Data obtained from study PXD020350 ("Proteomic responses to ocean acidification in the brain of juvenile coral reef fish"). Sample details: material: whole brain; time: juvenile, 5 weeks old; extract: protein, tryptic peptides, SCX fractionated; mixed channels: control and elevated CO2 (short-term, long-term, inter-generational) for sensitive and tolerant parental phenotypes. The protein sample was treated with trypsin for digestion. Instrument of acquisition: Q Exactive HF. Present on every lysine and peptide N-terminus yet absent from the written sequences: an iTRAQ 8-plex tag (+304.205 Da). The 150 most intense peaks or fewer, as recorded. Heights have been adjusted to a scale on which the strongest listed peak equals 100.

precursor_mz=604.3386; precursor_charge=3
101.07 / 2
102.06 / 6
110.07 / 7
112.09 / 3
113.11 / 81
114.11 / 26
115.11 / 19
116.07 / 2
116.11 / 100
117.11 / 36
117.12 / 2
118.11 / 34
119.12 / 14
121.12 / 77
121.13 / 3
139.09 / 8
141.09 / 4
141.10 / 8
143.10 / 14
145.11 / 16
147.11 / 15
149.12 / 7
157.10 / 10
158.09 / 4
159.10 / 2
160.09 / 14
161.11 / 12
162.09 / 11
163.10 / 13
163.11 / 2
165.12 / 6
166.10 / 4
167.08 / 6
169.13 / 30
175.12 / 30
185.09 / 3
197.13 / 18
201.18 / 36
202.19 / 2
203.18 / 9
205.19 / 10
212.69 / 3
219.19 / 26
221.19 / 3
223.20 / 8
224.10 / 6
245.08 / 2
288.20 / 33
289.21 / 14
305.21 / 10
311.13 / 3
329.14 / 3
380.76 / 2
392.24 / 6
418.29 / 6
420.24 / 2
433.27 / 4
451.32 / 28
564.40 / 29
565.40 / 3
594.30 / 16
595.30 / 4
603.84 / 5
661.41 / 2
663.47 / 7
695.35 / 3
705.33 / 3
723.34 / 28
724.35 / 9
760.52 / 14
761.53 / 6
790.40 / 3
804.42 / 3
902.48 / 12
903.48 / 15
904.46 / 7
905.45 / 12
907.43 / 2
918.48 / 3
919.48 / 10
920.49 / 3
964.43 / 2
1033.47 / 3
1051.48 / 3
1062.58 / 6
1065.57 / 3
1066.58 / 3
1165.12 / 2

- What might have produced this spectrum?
  LHM(ox)M(ox)SDPVLK - 0.99

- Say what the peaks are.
  110.07 is imm. H; 113.11 is tag reporter; 114.11 is tag reporter; 115.11 is tag reporter; 116.11 is tag reporter; 117.11 is tag reporter; 118.11 is tag reporter; 119.12 is tag reporter; 121.12 is tag reporter; 305.21 is tag ion; 380.76 is y4^2; 418.29 is b1; 451.32 is y1; 564.40 is y2; 565.40 is y2 M+1; 663.47 is y3; 760.52 is y4; 761.53 is y4 M+1; 1033.47 is b6-18; 1051.48 is b6